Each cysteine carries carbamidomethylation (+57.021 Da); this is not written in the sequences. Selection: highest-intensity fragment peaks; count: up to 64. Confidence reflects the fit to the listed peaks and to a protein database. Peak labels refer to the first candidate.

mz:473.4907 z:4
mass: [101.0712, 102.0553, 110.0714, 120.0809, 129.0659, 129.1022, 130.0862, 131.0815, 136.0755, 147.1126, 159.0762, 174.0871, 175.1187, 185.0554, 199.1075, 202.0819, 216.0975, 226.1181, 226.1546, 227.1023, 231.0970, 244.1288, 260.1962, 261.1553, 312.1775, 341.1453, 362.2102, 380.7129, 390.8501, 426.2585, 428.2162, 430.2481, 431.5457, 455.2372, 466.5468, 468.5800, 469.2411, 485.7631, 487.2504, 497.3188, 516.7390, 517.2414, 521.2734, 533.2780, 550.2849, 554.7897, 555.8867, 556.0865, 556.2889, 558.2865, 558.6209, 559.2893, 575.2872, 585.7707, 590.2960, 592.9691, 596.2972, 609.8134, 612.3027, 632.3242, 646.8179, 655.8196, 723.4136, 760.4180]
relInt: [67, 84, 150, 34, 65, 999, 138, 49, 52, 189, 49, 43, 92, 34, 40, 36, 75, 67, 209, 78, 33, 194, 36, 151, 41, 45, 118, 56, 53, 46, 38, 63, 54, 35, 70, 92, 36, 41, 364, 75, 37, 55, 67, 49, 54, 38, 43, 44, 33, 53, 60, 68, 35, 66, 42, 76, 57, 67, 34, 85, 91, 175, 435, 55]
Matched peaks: 101.0712 (Imm-Q); 102.0553 (Imm-E); 129.1022 (y1-H2O); 130.0862 (y1-NH3); 147.1126 (y1); 174.0871 (a2); 185.0554 (b2-NH3); 202.0819 (b2); 260.1962 (y2); 380.7129 (y6^2); 430.2481 (y7^2); 485.7631 (y8-H2O^2); 521.2734 (y13^3); 550.2849 (y9-H2O^2); 559.2893 (y9^2); 592.9691 (y15^3); 609.8134 (y10^2); 632.3242 (y5); 760.4180 (y6)
Match: NSQTNKTEEVKEENLK
Match probability: 99%
Close rivals: none close
Mods: none
Formula: C77H131N23O32
Precursor mass error: +0.3 ppm
Bonds covered: 10 of 15
Source protein: WD repeat and HMG-box DNA-binding protein 1 (WDHD1, O75717)
Residues: 983-998
Order not fixed by the main ion series: T4-K6, E12-N14

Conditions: Species sampled: Homo sapiens. The digesting enzyme was trypsin. Spectra were acquired by HCD fragmentation.